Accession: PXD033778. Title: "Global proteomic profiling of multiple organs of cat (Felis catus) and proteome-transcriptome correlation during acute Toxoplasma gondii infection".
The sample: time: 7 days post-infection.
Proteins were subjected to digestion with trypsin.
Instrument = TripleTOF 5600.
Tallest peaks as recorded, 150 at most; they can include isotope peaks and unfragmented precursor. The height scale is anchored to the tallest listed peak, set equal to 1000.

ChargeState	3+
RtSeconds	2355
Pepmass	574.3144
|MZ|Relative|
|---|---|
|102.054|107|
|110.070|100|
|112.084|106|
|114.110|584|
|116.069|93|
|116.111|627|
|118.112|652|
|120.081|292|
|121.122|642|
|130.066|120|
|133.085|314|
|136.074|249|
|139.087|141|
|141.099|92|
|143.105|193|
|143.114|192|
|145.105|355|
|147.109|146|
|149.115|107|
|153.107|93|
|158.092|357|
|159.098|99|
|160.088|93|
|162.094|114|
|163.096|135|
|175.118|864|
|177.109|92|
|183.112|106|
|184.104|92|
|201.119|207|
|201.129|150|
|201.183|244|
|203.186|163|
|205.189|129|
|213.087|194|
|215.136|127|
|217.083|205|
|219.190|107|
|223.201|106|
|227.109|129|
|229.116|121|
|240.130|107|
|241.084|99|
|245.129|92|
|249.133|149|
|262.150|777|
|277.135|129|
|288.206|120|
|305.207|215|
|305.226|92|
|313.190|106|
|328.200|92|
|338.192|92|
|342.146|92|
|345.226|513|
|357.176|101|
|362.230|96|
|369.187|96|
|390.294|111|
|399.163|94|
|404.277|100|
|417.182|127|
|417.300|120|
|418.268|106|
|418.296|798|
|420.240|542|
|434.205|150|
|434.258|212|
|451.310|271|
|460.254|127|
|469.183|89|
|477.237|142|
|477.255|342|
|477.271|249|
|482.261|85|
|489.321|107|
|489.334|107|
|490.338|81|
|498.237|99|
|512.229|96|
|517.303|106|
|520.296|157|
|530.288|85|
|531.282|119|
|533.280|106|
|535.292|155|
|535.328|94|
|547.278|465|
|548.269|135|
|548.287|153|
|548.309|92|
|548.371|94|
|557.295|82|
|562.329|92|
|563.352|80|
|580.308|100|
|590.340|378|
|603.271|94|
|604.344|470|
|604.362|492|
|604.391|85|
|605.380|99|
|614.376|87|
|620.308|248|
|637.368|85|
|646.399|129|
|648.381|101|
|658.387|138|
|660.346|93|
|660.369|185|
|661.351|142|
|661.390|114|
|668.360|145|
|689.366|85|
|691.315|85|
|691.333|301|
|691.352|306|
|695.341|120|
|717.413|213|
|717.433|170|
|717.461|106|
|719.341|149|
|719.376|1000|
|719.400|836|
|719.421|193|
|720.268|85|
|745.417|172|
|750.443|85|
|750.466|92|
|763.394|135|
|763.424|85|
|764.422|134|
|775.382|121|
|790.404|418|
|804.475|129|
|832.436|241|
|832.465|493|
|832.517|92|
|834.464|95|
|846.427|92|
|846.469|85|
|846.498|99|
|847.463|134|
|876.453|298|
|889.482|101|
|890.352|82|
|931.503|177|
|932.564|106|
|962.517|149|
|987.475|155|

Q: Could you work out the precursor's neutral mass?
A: Neutral mass: 1719.921 Da; formula: (m/z − 1.00728) × 3.

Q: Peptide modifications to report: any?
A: Affirmative: an iTRAQ 8-plex tag on the N-terminus.

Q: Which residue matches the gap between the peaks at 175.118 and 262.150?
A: Between the peaks lies a gap of 87.032, matching serine (S), for which the residue mass is 87.032.

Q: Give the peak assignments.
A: y1 at 175.12; y2 at 262.15; y4 at 434.21; y6 at 620.31; y7 at 691.33; y8 at 790.40; y9 at 889.48; b1 at 420.24; b2 at 477.26; b3 at 590.34; b4 at 719.38; b5 at 832.47; y1-NH3 at 158.09; y6-NH3 at 603.27; y11-H2O²⁺ at 557.30; a5 at 804.48; Imm-E at 102.05; reporter at 114.11; reporter at 116.11; reporter at 118.11; reporter at 121.12

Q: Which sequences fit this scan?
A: [iTRAQ8plex]-DGIELVVASVGDSR
Match confidence: 0.99

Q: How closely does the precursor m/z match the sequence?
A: Theoretical m/z = 574.3176, thus error = -5.6 ppm.

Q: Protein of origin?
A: PPM-type phosphatase domain-containing protein (PPM1K, A0ABI7ZDR5), residues 197 to 210.